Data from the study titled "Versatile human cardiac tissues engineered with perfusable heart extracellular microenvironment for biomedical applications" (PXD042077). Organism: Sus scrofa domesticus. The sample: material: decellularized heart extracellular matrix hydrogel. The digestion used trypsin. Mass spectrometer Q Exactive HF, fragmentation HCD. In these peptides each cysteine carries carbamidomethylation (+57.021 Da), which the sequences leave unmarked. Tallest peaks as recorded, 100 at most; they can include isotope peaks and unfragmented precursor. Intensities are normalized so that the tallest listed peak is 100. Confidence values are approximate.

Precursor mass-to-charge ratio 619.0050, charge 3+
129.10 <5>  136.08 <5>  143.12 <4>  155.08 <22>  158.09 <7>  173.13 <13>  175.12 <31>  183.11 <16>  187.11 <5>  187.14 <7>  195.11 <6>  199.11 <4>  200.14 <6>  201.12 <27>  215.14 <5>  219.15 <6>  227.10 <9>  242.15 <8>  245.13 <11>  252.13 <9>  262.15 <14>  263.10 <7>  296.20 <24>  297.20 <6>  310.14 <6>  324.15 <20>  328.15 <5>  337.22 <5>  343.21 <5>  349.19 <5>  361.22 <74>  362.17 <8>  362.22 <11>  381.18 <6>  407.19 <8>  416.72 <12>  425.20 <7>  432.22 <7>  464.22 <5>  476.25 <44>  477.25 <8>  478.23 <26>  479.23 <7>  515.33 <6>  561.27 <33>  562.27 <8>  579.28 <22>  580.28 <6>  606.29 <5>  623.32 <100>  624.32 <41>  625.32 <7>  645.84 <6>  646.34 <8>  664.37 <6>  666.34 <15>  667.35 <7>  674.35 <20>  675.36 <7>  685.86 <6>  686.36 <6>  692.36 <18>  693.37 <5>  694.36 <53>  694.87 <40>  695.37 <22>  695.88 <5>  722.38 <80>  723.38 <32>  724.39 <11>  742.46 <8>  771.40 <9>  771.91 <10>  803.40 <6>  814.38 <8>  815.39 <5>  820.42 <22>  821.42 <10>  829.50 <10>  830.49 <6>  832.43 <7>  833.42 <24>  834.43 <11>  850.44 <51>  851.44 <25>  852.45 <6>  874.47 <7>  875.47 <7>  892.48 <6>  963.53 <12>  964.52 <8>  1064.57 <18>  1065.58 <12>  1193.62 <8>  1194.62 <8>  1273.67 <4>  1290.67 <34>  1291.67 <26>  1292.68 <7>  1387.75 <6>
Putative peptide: ISIPGPPETLQVFDVSR
Match probability: 0.99
PTMs: none | Explained intensity: 83% | Bond coverage: 14 of 16 | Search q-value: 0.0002 | Order not shown by the fragments: I1-S2, P4-G5
Ion assignments: y1 at 175.12, y2 at 262.15, y3 at 361.22, y4 at 476.25, y5 at 623.32, y6 at 722.38, y7 at 850.44, y8 at 963.53, y9 at 1064.57, y10 at 1193.62, y11 at 1290.67, y11^2 at 645.84, y12^2 at 694.36, y14^2 at 771.40, b2 at 201.12, b9 at 892.48, y1-NH3 at 158.09, y2-NH3 at 245.13, y3-H2O at 343.21, y5-NH3 at 606.29, y7-H2O at 832.43, y7-NH3 at 833.42, y7-H2O^2 at 416.72, y12-NH3^2 at 685.86, b2-H2O at 183.11, b3-H2O at 296.20, b9-H2O at 874.47, a2 at 173.13, internal PG at 155.08, internal VS at 187.11, internal TL-CO at 187.14, internal PP at 195.11, internal PE-CO at 199.11, internal TL at 215.14, internal PE at 227.10, internal LQ at 242.15, internal PGP at 252.13, internal FD at 263.10, internal PET-H2O at 310.14, internal PPE at 324.15, internal PET at 328.15, internal PGPP at 349.19, internal VFD at 362.17, internal GPPE at 381.18, internal PPET at 425.20, internal PGPPE at 478.23, internal PGPPET at 579.28, internal PPETLQ at 666.34, b3-H2O 13C at 297.20, y3 13C at 362.22, y4 13C at 477.25, internal PGPPE 13C at 479.23, internal PGPPET 13C at 580.28, y5 13C at 624.32, y5 13C2 at 625.32, y11^2 13C at 646.34, internal PPETLQ 13C at 667.35, y12-NH3^2 13C at 686.36, y12^2 13C at 694.87, y12^2 13C2 at 695.37, y12^2 13C3 at 695.88, y6 13C at 723.38, y6 13C2 at 724.39, y14^2 13C at 771.91, y7-NH3 13C at 834.43, y7 13C at 851.44, y7 13C2 at 852.45, b9-H2O 13C at 875.47, y9 13C at 1065.58, y10 13C at 1194.62, y11 13C at 1291.67, y11 13C2 at 1292.68